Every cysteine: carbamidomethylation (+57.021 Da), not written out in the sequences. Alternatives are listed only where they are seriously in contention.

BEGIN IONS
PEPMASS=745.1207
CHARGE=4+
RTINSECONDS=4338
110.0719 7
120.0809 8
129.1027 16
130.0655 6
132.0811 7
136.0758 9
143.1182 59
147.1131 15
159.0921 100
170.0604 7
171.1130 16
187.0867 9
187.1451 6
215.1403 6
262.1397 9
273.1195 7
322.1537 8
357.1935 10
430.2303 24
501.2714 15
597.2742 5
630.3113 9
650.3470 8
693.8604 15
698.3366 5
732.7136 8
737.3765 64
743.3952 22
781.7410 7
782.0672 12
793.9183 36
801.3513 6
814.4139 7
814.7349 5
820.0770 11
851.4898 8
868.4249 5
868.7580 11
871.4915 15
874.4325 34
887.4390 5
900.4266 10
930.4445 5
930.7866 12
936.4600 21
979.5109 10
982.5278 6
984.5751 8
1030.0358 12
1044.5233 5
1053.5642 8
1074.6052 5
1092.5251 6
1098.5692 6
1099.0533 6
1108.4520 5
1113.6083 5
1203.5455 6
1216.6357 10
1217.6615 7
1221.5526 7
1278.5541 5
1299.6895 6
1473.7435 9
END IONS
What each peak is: imm. W at 159.0921 | y14(2+) at 737.3765 | a2 at 143.1182 | y15(2+) at 793.9183 | y24(3+) at 874.4325 | y4 at 430.2303 | y7 at 743.3952 | y25(3+) at 936.4600 | y1-18 at 129.1027 | b2 at 171.1130 | y13(2+) at 693.8604 | y8 at 871.4915 | y1 at 147.1131 | y5 at 501.2714 | y20(2+) at 1030.0358 | y23(3+) at 820.0770 | y19(2+) at 979.5109 | b3 at 357.1935 | y14 at 1473.7435 | y6 at 630.3113 | imm. Y at 136.0758 | y2 at 262.1397 | y12(2+) at 650.3470 | y9 at 984.5751 | y21(3+) at 732.7136 | imm. F at 120.0809 | y22(3+) at 781.7410 | imm. H at 110.0719 | int. TGN at 273.1195 | y21(2+) at 1098.5692 | y12 at 1299.6895 | y10 at 1113.6083 | b11 at 1278.5541
Proposed peptide: GLWYDFHTGNSLISSGEEIKLEAPADK
Certainty: 0.99
Modified residues: none; Formula: C134H201N33O44; Theoretical neutral mass: 2976.4505 Da; Error: +1.1 ppm; Bonds covered: 21 of 26; Taxon: Danio rerio

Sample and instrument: Origin (species): Danio rerio. The sample: material: gastrointestinal tract. Digestion protease: trypsin. MS/MS on Q Exactive HF, fragmentation by HCD.